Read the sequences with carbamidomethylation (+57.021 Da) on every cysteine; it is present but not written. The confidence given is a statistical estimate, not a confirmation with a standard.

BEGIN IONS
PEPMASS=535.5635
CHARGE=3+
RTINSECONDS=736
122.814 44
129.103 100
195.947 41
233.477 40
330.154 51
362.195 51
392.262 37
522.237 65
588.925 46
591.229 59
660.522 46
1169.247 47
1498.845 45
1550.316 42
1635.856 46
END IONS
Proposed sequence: (pyro)-QNNNHFAHHTCNK - 90%
Molecular formula: C66H93N25O21S | Calculated mass: 1603.6699 Da | Precursor error: -0.7 ppm | Explained intensity: 36% | Bonds covered: 3 of 12 | Measured neutral mass: 1603.669 Da | Order not shown by the fragments: Q1-H5, F6-H8, T10-K13
Fragment ions: 522.237 y4+ | 330.154 y5++ | 591.229 b5+ | 129.103 y1-H2O+

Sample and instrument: Protease used: trypsin. Spectra were acquired by HCD fragmentation; the instrument was Orbitrap Exploris 480.